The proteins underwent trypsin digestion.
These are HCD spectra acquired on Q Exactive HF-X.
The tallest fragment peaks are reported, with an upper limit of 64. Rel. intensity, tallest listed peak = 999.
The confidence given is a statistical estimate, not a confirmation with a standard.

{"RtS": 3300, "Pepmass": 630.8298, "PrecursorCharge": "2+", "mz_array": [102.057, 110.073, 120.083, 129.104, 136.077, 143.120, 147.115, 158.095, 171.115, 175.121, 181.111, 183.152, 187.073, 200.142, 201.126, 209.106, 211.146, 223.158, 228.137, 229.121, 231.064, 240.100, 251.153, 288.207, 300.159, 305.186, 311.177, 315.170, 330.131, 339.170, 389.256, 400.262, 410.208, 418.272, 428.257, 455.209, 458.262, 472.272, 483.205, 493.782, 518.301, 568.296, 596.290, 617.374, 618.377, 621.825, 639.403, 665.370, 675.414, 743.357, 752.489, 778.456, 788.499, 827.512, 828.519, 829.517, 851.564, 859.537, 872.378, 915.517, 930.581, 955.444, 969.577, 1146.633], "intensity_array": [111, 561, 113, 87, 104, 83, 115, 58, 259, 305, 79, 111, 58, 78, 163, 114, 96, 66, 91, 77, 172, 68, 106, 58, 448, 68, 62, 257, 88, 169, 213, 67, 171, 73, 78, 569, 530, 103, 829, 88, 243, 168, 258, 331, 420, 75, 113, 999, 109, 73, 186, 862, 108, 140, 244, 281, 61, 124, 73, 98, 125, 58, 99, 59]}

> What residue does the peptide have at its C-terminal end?
It is arginine (R).

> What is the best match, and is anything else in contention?
1. [-17.0265]-QYAHLFETLR, probability 0.99

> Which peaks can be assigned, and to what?
175.121 = y(1) +R; 288.207 = y(2) +L; 389.256 = y(3) +T; 518.301 = y(4) +E; 665.370 = y(5) +F; 778.456 = y(6) +L; 915.517 = y(7) +H; 458.262 = y(7)++; 493.782 = y(8)++ +A; 483.205 = b(4); 596.290 = b(5) +L; 743.357 = b(6) +F; 158.095 = y(1)-NH3; 955.444 = b(8)-H2O; 455.209 = a(4); 568.296 = a(5); 621.825 = parent-H2O++; 181.111 = AH-CO internal; 209.106 = AH internal; 223.158 = HL-CO internal; 251.153 = HL internal; 102.057 = imm. E; 110.073 = imm. H; 120.083 = imm. F; 136.077 = imm. Y

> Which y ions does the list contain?
y1, y2, y3, y4, y5, y6, y7 and y8.

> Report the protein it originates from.
Oligopeptidase F (pepF, A0AB35FY78, Leuconostoc gelidum), residues 133 to 142; the same sequence is also encoded elsewhere (other genes: 1).

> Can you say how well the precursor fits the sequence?
Theoretical m/z 630.8222; mass error +12.0 ppm.